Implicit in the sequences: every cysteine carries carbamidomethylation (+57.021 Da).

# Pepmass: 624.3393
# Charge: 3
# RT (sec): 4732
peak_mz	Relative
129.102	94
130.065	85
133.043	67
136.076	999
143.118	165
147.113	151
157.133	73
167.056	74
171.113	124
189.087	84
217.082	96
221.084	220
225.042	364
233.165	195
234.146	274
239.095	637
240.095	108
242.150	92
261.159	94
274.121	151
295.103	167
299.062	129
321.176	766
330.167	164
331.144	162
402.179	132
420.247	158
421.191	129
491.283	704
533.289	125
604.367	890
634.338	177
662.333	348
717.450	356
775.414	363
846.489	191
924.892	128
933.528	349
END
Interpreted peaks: 129.102 -> y1-18, 133.043 -> imm C(cam), 136.076 -> imm Y, 143.118 -> int(IG-28), 147.113 -> y1, 171.113 -> int(IG), 189.087 -> int(SE-28), 217.082 -> int(SE), 233.165 -> a2, 234.146 -> y2, 242.150 -> int(IGA), 261.159 -> b2, 274.121 -> int(IC), 321.176 -> y3, 330.167 -> int(SEL), 331.144 -> int(CIG), 402.179 -> int(CIGA), 420.247 -> y4, 421.191 -> b3, 491.283 -> y5, 604.367 -> y6, 634.338 -> a6, 662.333 -> b6, 717.450 -> y7, 775.414 -> b7, 846.489 -> y8, 933.528 -> y9
ID: FICIGALYSELLAVSSK
Match probability: 0.99
Mods: only the fixed ones | Chemical formula: C86H139N19O25S | Mass error: +2.7 ppm | Matched intensity: 78% | Order not fixed by the main ion series: F1-I2, I4-A6

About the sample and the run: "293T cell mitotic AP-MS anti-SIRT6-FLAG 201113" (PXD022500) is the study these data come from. Sample species: Homo sapiens. Sample conditions: strain: HEK293T; material: cells; treatment: paclitaxel (mitotic arrest); time: mitosis; medium: DMEM with 10% fetal bovine serum; extract: anti-FLAG immunoprecipitation, in-gel digest. Cleaved with trypsin. MS instrument: Q Exactive HF | fragmentation: HCD.